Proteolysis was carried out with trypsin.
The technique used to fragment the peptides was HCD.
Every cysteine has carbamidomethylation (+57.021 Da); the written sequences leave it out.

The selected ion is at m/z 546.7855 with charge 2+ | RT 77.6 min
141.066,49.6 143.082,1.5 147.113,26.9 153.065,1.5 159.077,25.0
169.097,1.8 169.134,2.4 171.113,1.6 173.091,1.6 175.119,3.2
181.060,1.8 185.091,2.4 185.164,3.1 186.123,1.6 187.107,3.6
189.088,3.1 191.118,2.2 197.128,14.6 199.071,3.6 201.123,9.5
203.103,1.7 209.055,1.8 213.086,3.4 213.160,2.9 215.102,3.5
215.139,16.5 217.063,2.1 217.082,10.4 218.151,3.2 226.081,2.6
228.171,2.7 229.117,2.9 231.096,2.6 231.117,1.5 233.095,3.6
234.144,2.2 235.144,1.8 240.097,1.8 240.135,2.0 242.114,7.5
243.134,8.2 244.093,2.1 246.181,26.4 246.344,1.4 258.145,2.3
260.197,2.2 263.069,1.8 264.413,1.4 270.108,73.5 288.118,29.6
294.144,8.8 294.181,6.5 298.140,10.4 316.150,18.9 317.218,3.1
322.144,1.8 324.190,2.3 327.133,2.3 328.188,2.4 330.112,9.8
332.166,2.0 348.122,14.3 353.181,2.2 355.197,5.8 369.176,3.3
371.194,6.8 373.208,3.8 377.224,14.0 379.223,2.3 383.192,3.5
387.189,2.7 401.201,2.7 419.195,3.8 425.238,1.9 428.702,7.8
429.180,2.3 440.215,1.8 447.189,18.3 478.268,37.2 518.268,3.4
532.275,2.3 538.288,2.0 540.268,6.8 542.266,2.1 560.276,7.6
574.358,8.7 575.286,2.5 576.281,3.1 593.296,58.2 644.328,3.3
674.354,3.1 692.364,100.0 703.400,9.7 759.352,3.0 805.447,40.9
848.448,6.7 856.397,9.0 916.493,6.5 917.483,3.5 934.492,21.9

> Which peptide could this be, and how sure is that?
GTEIVDTMVK
Assignment confidence: 99%

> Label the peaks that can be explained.
b2-18 141.066, y1 147.113, b2 159.077, int(IV-28) 185.164, int(VD-28) 187.107, int(DT-28) 189.088, int(DT-18) 199.071, int(TE-28) 203.103, int(TE-18) 213.086, int(IV) 213.160, int(VD) 215.102, int(EI-28) 215.139, int(DT) 217.082, y2-18 228.171, int(TE) 231.096, int(MV) 231.117, int(TM) 233.095, int(EI) 243.134, y2 246.181, b3-18 270.108, b3 288.118, int(VDT-18) 298.140, int(VDT) 316.150, int(IVD) 328.188, int(DTM-18) 330.112, int(TMV) 332.166, int(DTM) 348.122, a4 373.208, y3 377.224, b4-18 383.192, b4 401.201, int(VDTM) 447.189, y4 478.268, y9(2+) 518.268, y5-18 575.286, y5 593.296, y6-18 674.354, y6 692.364, y7 805.447, y8 934.492

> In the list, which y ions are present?
y1, y2, y3, y4, y5, y6, y7, y8 and y9.

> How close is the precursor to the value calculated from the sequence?
The m/z should be 546.7839 in theory, so the error is +2.9 ppm.

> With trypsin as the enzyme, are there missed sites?
No.